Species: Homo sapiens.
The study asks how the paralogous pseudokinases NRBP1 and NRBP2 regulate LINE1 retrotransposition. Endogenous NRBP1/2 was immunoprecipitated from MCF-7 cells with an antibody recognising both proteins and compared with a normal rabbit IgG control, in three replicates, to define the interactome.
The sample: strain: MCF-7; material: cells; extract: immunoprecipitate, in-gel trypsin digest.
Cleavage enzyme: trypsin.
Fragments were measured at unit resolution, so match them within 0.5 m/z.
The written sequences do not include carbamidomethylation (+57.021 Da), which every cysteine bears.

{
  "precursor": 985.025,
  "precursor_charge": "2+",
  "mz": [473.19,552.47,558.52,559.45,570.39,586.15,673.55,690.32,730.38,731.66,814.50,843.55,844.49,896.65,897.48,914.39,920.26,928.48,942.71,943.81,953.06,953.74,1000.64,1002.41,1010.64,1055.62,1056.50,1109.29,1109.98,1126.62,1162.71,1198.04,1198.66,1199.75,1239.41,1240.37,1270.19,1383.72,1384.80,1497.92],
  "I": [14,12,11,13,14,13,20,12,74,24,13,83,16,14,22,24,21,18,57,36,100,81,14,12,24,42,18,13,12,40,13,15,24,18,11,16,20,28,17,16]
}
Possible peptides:
1) LPDM(+15.99)LNAE(+14.02)IVLGNVQNAK, probability 75%
2) LP(+15.99)DMLNAE(+14.02)IVLGNVQNAK, probability 10%
The site of the modification is ambiguous.
From protein: U5 small nuclear ribonucleoprotein 200 kDa helicase (SNRNP200, O75643)
Location: 897-914
Protein's organism: Homo sapiens
Observed mass: 1968.035 Da
Marked peaks for the leading candidate: b4 473.19 | y5 559.45 | b5 586.15 | y6 673.55 | y7 730.38 | y8 843.55 | y8 13C 844.49 | b8-NH3 897.48 | b8 914.39 | y17(2+) 928.48 | y9 942.71 | y9 13C 943.81 | b9-NH3 1010.64 | y10 1055.62 | y10 13C 1056.50 | b10 1126.62 | y11 1198.66 | y11 13C 1199.75 | y13 1383.72 | y13 13C 1384.80